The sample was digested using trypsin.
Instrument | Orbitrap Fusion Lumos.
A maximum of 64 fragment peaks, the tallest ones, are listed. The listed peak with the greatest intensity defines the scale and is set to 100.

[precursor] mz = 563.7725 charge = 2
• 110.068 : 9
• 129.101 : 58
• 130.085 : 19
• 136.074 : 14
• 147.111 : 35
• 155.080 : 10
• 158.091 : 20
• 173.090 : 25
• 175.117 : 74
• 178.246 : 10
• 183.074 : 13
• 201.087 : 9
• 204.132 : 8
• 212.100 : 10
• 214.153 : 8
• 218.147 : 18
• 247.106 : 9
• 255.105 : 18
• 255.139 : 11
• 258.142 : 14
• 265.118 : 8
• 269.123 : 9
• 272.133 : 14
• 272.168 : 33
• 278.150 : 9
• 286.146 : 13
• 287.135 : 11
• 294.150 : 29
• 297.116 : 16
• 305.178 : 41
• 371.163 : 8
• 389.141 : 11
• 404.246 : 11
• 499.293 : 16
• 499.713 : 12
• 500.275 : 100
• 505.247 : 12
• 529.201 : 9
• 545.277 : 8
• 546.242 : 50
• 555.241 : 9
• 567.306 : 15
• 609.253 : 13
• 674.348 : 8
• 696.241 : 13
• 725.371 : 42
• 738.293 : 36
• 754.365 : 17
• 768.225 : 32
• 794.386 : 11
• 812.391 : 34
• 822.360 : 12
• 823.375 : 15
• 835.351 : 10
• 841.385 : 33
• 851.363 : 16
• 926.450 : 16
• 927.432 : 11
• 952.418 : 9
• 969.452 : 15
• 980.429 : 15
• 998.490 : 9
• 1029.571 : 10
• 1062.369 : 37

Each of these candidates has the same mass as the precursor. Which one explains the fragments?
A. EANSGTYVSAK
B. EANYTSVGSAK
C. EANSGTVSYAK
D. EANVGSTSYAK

A

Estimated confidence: 99%
Annotation:
* 147.111 = y1 +K
* 218.147 = y2 +A
* 305.178 = y3 +S
* 404.246 = y4 +V
* 567.306 = y5 +Y
* 725.371 = y7 +GT
* 812.391 = y8 +S
* 926.450 = y9 +N
* 201.087 = b2 +EA
* 822.360 = b8
* 980.429 = b10 +SA
* 129.101 = y1-H2O
* 130.085 = y1-NH3
* 794.386 = y8-H2O
* 183.074 = b2-H2O
* 297.116 = b3-H2O
* 173.090 = a2
* 287.135 = a3
* 258.142 = int(VSA)
* 136.074 = immonium Y